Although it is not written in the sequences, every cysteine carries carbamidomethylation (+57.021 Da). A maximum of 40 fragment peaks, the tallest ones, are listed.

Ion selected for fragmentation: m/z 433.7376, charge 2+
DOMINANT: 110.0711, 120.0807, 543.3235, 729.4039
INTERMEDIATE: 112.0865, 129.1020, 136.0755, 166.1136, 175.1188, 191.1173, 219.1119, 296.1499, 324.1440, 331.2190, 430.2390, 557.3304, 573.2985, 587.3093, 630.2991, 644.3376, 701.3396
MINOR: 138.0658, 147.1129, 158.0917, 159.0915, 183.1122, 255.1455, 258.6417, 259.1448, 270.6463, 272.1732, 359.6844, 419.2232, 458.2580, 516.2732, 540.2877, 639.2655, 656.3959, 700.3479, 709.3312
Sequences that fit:
  HWLASPR - 99%
Mods: none | Chemical formula: C40H59N13O9 | Monoisotopic mass: 865.4559 Da | Mass error: +5.5 ppm | Backbone bonds with an ion: 5 of 6 | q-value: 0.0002 | Neutral mass: 865.461 Da
Labelled peaks: 175.1188 y1 +R; 272.1732 y2 +P; 430.2390 y4 +AS; 543.3235 y5 +L; 729.4039 y6 +W; 324.1440 b2 +HW; 158.0917 y1-NH3; 255.1455 y2-NH3; 419.2232 b3-H2O; 296.1499 a2; 110.0711 immonium H; 112.0865 immonium R-NH3; 159.0915 immonium W
Likely interfering peptide: KTDIVVAGPGAGSK (3+), giving 147.1129 y1; 458.2580 b4; 516.2732 y6; 557.3304 b5; 573.2985 y7; 644.3376 y8; 656.3959 b6

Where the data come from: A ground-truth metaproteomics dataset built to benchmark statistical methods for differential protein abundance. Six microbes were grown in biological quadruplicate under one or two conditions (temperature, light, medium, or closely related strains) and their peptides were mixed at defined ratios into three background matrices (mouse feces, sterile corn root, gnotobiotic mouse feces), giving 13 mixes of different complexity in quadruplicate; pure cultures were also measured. The proteins underwent trypsin digestion. Data were collected with HCD fragmentation on Orbitrap Exploris 480.